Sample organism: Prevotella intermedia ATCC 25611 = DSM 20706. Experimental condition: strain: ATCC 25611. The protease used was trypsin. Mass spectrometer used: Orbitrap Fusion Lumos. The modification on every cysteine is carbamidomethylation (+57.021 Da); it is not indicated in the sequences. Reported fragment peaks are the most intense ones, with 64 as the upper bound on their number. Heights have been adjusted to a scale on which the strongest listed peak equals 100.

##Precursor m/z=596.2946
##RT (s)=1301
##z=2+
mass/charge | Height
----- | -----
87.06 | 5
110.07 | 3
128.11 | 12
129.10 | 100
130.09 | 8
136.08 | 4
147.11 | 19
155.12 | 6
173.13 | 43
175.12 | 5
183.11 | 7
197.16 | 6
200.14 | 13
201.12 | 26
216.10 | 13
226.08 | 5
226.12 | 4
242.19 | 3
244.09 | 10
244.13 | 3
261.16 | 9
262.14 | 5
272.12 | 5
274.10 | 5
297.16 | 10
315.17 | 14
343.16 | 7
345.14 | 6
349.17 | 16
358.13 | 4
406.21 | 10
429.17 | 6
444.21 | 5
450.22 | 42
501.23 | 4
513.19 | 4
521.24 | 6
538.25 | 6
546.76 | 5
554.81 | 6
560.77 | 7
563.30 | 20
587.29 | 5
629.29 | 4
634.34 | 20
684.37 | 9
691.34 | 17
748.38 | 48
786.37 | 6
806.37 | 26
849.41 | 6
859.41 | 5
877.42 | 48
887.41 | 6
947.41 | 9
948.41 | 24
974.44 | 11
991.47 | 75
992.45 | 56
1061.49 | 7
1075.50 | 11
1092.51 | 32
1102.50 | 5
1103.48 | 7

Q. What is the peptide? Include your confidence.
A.
* VTNENAITSDK, 99%

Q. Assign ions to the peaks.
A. immonium N at 87.06 | y1-H2O at 129.10 | y1-NH3 at 130.09 | y1 at 147.11 | a2 at 173.13 | b2-H2O at 183.11 | b2 at 201.12 | int TN at 216.10 | int NE-H2O at 226.08 | int NE at 244.09 | y2-H2O at 244.13 | y2 at 262.14 | b3-H2O at 297.16 | b3 at 315.17 | int TNE at 345.14 | y3 at 349.17 | int NEN at 358.13 | int NENA at 429.17 | b4 at 444.21 | y4 at 450.22 | y10-NH3^2 at 538.25 | y10^2 at 546.76 | y5 at 563.30 | parent-H2O^2 at 587.29 | b6 at 629.29 | y6 at 634.34 | y7 at 748.38 | y8-H2O at 859.41 | y8 at 877.42 | y9-NH3 at 974.44 | y9 at 991.47 | y10-NH3 at 1075.50 | y10 at 1092.51

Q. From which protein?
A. 50S ribosomal protein L7/L12 (PIOMA14_I_0250, A0A0S3UH83), residues 92 to 102; it is shared, with other genes numbering 6.

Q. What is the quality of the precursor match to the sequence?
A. theoretical_mz=596.2962; error=-2.7 ppm.

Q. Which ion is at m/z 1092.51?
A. Peak m/z 1092.51 -> y10: the last 10 residues (TNENAITSDK), charge 1+.

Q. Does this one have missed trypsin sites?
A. Count: 0.